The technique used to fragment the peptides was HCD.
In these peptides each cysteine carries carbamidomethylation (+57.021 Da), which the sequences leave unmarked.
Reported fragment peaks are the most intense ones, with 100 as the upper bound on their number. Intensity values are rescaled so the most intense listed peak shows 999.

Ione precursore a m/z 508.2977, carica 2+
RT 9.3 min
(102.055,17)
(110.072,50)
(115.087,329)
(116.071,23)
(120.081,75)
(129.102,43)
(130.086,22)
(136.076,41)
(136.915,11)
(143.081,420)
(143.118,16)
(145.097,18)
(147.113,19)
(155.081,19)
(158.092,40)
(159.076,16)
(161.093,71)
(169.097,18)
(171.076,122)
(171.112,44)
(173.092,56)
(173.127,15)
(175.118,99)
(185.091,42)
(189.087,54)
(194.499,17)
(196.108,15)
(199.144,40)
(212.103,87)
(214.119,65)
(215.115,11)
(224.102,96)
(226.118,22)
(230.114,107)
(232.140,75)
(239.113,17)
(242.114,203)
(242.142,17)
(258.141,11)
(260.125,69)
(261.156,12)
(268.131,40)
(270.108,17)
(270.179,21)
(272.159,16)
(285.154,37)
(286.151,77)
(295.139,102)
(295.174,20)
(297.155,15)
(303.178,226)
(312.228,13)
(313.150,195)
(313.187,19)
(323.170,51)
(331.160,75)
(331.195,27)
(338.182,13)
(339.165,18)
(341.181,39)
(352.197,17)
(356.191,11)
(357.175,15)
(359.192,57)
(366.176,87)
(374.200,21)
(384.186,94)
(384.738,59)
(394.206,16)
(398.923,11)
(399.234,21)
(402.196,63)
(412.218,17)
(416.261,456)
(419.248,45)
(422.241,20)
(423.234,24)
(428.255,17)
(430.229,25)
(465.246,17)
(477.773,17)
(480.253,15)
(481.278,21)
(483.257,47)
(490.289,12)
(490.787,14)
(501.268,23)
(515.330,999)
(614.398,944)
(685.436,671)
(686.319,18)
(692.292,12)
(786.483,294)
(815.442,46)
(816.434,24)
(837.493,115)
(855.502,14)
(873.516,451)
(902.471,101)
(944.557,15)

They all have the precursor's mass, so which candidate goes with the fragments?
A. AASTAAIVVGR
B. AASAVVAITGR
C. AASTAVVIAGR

Answer: C (AASTAVVIAGR). For the b and y ions, the match counts are 11 for A, 7 for B and 15 for C.

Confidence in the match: 99%
Annotated peaks: y5 = 515.330; y6 = 614.398; y7 = 685.436; y4 = 416.261; y9 = 873.516; b2 = 143.081; a2 = 115.087; y8 = 786.483; y3 = 303.178; internal-AST-H2O = 242.114; b4-H2O = 313.150; internal-ST-H2O = 171.076; b3 = 230.114; y1 = 175.118; b5-H2O = 384.186; b3-H2O = 212.103; y3-NH3 = 286.151; y2 = 232.140; b4 = 331.160; internal-ST-CO = 161.093; internal-AST = 260.125; b5 = 402.196; y8-H2O++ = 384.738; internal-STAV = 359.192; internal-TA = 173.092; internal-ST = 189.087; b6-H2O = 483.257; internal-AV = 171.112; internal-VV = 199.144; y1-NH3 = 158.092; b6 = 501.268; y4-NH3 = 399.234; internal-AVV = 270.179; a5 = 374.200; internal-TA-H2O = 155.081; internal-TA-CO = 145.097; y9-H2O++ = 428.255; internal-AV-CO = 143.118; internal-AS = 159.076; internal-TAV = 272.159; y10 = 944.557; y9-H2O = 855.502; internal-VVI = 312.228; y2-NH3 = 215.115